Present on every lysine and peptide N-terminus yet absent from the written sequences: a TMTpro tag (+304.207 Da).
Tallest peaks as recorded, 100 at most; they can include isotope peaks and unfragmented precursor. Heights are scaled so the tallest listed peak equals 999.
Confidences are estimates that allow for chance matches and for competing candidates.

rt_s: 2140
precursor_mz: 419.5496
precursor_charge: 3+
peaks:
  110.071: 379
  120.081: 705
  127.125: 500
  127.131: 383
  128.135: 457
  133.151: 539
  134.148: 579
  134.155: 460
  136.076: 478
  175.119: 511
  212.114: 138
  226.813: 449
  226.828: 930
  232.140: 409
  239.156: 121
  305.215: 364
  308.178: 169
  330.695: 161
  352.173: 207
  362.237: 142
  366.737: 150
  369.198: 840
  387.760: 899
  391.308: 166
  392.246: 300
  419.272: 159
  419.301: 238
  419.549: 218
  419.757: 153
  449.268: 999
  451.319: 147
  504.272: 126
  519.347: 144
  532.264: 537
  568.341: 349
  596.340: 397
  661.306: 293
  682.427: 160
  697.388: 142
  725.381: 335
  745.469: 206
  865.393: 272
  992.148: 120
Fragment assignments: 110.071 immonium H, 120.081 immonium F, 127.125 reporter ion, 127.131 reporter ion, 128.135 reporter ion, 133.151 reporter ion, 134.148 reporter ion, 134.155 reporter ion, 136.076 immonium Y, 175.119 y1, 232.140 y2, 305.215 intact tag, 352.173 y3-NH3, 369.198 y3, 392.246 b1, 419.549 prec^3, 449.268 b2, 532.264 y4, 568.341 a3, 596.340 b3, 661.306 y5, 697.388 a4, 725.381 b4, 865.393 y7
Proposed sequence: SGFQ(deam)YHGR, 99%
PTMs: deamidation on Q4; Calculated monoisotopic mass: 1255.6270 Da; Precursor error: -0.0 ppm; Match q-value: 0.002; Stretches of unproven order: none

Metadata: The digest was prepared with trypsin. Data were collected on Orbitrap Fusion Lumos.